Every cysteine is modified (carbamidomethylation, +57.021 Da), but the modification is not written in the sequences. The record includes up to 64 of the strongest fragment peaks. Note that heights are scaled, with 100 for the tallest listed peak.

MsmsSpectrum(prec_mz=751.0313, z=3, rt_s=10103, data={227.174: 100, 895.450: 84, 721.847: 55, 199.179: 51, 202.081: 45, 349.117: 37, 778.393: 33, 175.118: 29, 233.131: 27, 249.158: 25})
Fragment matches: y1 (175.118); b2 (202.081); b3 (349.117); y13^2+ (721.847); y14^2+ (778.393); y16^2+ (895.450)
Match: SNM[Oxidation]IYALGTLGYDFGTEARR, 90%
Elemental formula: C98H151N27O32S; Theoretical neutral mass: 2250.0739 Da; Mass error: -0.8 ppm; Bond coverage: 6 of 19; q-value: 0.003; Precursor neutral mass: 2250.072 Da

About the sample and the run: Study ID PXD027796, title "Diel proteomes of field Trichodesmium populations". Sample details: organism: Trichodesmium; material: colonies of mixed morphology; setting: open ocean surface, subtropical Atlantic; extract: SDS protein extract, tryptic digest. The enzyme used for digestion was trypsin. The measurements were made on Q Exactive HF.